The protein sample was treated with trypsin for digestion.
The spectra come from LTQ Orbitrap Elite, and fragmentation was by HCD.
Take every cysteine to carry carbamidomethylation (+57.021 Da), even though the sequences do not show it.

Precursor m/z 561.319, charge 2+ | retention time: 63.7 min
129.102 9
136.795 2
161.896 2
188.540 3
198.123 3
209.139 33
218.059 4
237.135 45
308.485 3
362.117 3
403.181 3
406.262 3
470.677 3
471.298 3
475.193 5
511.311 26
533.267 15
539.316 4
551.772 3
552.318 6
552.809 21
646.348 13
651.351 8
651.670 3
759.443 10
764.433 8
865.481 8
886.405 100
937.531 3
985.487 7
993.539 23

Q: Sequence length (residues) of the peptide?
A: The peptide is 9 residues long.

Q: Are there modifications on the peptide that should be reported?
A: Yes, it carries succinylation on K7.

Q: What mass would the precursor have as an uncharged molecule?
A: Mass (neutral) 1120.623 Da, computed as (m/z − 1.00728) × 2.

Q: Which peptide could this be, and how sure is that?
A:
- KGATLFK[+100.0160]TR (confident, 99%)

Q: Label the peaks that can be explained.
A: 993.539 y(8), 552.809 precursor-NH3++, 865.481 y(6), 651.351 y(4), 764.433 y(5), 552.318 precursor-H2O++, 471.298 b(5)

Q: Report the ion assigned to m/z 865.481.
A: The peak at m/z 865.481 is assigned to y(6), which represents the last 6 residues (TLFKTR), charge 1+.

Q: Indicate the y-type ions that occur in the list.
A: y4, y5, y6 and y8.

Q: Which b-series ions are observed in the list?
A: b5.